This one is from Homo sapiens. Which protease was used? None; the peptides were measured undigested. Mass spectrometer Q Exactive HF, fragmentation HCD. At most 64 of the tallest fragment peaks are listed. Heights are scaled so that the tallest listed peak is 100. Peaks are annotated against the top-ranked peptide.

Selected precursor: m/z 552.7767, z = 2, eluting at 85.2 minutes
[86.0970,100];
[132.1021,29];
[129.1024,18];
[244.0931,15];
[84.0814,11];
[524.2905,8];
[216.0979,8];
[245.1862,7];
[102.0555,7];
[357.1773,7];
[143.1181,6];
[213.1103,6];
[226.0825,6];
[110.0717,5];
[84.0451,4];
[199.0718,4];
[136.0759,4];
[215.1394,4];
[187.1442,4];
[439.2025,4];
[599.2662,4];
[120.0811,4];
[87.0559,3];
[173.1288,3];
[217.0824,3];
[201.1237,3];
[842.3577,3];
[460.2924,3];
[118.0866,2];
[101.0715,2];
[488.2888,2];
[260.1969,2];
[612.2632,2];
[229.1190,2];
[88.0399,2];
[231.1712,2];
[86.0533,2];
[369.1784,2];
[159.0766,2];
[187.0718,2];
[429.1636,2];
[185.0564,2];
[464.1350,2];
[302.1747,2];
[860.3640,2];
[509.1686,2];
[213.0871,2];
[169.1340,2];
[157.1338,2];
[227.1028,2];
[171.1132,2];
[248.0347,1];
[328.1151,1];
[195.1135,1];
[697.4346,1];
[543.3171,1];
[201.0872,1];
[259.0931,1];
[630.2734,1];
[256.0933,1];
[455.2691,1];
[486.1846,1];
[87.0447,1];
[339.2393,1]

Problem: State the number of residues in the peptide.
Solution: 10 residues.

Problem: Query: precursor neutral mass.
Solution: Result 1103.539 Da; calc: (m/z − 1.00728) × 2.

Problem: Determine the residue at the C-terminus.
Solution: That is leucine or isoleucine (L/I).

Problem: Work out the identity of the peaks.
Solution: 132.10 = y(1) +L | 245.19 = y(2) +L | 244.09 = b(2) +NE | 357.18 = b(3) +I | 630.27 = b(6) +GSE | 860.36 = b(8) +ET | 226.08 = b(2)-18 | 612.26 = b(6)-18 | 842.36 = b(8)-18 | 87.06 = a(1) | 216.10 = a(2) | 143.12 = int(IG-28) | 171.11 = int(IG) | 187.14 = int(TL-28) | 199.07 = int(SE-18) | 215.14 = int(TL) | 217.08 = int(SE) | 259.09 = int(EE) | 84.05 = imm(E-18) | 86.10 = imm(L/I) | 102.06 = imm(E)

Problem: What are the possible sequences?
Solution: NEIGSEETLL
ID confidence: firm, 99%

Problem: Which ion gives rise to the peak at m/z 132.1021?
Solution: mz=132.1021; ion=y(1); description=the last residue (L), charge 1+